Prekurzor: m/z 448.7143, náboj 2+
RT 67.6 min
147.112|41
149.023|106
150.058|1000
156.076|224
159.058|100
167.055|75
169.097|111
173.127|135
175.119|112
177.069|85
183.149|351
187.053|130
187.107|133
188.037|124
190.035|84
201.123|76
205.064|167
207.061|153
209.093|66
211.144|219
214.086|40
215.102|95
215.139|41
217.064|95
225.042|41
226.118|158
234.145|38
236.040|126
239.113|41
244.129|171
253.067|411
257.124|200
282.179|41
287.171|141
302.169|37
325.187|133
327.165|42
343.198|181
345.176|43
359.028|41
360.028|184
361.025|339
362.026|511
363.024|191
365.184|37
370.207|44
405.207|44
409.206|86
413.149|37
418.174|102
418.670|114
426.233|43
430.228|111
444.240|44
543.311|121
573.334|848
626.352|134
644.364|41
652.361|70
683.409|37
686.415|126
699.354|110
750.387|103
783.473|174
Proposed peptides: {"DKVSLTCM": "99%"}
Precursor error: -0.3 ppm | Intensity explained: 27% | Cleavages seen: 6 of 7 | Measured neutral mass: 895.414 Da | Order taken from the database: D1-K2
Assigned peaks: 150.058 y_1, 253.067 y_2, 244.129 b_2, 343.198 b_3, 430.228 b_4, 543.311 b_5, 644.364 b_6, 226.118 b_2-H2O, 325.187 b_3-H2O, 626.352 b_6-H2O, 365.184 b_7-H2O^2, 302.169 int. SLT

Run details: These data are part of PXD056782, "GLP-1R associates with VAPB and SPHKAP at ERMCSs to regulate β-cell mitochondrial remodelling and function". Sample source (organism): Rattus norvegicus. Conditions of this sample: material: beta cell line (insulinoma cells); extract: anti-FLAG co-immunoprecipitate, on-bead tryptic digest. Proteins were proteolysed with trypsin. Precursors were fragmented using HCD; instrument: Q Exactive.